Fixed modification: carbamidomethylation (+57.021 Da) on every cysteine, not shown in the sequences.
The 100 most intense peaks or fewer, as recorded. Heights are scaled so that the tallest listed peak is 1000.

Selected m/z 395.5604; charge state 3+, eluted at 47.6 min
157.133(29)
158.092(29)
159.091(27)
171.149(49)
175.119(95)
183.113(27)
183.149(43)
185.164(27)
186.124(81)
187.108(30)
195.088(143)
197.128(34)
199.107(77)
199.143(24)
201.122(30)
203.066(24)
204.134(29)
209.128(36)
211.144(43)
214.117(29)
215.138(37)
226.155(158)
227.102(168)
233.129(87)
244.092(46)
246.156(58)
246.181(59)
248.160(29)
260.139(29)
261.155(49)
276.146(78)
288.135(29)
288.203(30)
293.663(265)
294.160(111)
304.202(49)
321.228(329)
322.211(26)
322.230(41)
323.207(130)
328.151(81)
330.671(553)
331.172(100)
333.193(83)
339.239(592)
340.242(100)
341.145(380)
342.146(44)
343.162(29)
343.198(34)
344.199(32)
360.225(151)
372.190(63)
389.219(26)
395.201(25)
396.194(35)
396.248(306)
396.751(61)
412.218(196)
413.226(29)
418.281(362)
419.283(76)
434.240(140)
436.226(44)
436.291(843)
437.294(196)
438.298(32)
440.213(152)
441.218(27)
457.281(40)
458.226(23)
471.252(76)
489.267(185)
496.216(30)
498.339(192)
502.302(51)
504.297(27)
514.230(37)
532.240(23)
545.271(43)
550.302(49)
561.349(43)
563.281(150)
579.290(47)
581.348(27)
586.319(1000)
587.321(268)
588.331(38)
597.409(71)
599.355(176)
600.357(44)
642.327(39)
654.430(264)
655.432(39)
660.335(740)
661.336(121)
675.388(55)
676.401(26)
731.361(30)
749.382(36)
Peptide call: KPIPYPENVK
Confidence in the match: 99%
Close rivals: none in contention
Mods: none
Mass error: -0.6 ppm
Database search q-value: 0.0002
From protein: Large ribosomal subunit protein uL6 (rplF, O67565)
Residues: 7-16
Taxon: Aquifex aeolicus
Measured neutral mass: 1183.659 Da
Residues the ladder does not order: K1-P2, V9-K10
Annotated peaks: 246.181 = y(2) +VK, 360.225 = y(3) +N, 489.267 = y(4) +E, 586.319 = y(5) +P, 293.663 = y(5)^2, 749.382 = y(6) +Y, 226.155 = b(2) +KP, 339.239 = b(3) +I, 436.291 = b(4) +P, 599.355 = b(5) +Y, 343.198 = y(3)-NH3, 471.252 = y(4)-H2O, 209.128 = b(2)-NH3, 321.228 = b(3)-H2O, 322.211 = b(3)-NH3, 418.281 = b(4)-H2O, 581.348 = b(5)-H2O, 183.149 = int(PI-CO), 186.124 = int(NV-CO), 199.107 = int(PE-CO), 211.144 = int(PI), 214.117 = int(NV), 227.102 = int(PE), 244.092 = int(EN), 341.145 = int(PEN), 343.162 = int(ENV), 440.213 = int(PENV), 322.230 = b(3)-H2O isotope, 340.242 = b(3) isotope, 342.146 = int(PEN) isotope, 419.283 = b(4)-H2O isotope, 437.294 = b(4) isotope, 438.298 = b(4) 2nd isotope, 441.218 = int(PENV) isotope, 587.321 = y(5) isotope, 600.357 = b(5) isotope

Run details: This one is from Aquifex aeolicus. Sample details: strain: VF5; material: cells; medium: SME mineral medium with thiosulfate under H2/CO2; time: late exponential phase; extract: total protein extract (5% SDS), S-Trap digestion. Enzyme used for proteolysis: trypsin. Acquisition: HCD on Q Exactive.